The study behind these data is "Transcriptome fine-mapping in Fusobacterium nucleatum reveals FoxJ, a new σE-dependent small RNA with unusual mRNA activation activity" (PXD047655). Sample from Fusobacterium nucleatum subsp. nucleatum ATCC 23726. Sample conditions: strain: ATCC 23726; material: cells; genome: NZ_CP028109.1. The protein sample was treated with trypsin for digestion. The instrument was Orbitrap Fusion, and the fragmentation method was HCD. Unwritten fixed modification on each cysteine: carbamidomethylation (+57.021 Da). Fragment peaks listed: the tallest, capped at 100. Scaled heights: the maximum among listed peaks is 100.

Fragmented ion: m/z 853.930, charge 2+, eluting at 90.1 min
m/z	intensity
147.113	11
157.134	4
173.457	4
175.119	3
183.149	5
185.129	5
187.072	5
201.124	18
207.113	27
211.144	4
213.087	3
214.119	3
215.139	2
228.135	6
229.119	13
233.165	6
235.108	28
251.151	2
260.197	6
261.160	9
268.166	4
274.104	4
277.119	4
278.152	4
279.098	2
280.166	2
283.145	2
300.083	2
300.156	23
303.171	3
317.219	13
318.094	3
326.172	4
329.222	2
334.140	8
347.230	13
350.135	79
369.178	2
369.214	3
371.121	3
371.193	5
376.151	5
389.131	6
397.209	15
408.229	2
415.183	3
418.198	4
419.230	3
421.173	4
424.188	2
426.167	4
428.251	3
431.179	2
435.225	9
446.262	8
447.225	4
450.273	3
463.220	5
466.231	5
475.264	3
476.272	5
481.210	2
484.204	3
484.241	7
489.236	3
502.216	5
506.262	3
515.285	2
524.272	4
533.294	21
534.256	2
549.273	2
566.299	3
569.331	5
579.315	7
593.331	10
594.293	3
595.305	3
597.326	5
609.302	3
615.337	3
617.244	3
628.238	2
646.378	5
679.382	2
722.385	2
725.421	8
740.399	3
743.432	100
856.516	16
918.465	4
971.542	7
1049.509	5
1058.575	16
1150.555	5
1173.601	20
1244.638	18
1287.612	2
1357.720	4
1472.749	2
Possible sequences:
  YADLADSDIPLGESLK (very strong)
PTMs: none; Protein's organism: Fusobacterium nucleatum; Neutral mass: 1705.845 Da; Stretches of unproven order: Y1-A2
Ion assignments:
- y1, 147.11
- internal LA-CO, 157.13
- internal IP-CO, 183.15
- internal LA, 185.13
- internal AD, 187.07
- internal SL, 201.12
- a2, 207.11
- internal IP, 211.14
- internal DL, 229.12
- b2, 235.11
- y2, 260.20
- internal PLG, 268.17
- internal ADS, 274.10
- internal DSD-H2O, 300.08
- internal ADL, 300.16
- internal DSD, 318.09
- internal DIP, 326.17
- y3-H2O, 329.22
- y3, 347.23
- b3, 350.14
- internal ADLA, 371.19
- internal ADSD, 389.13
- internal PLGE, 397.21
- internal DLAD, 415.18
- internal DSDI, 431.18
- a4, 435.23
- b4, 463.22
- y4, 476.27
- internal PLGES, 484.24
- a5, 506.26
- y5-H2O, 515.29
- y5, 533.29
- b5, 534.26
- internal PLGESL, 597.33
- y6, 646.38
- y7-H2O, 725.42
- y7, 743.43
- y8, 856.52
- y9, 971.54
- y10, 1058.58
- y11, 1173.60
- y12, 1244.64
- y13, 1357.72
- y14, 1472.75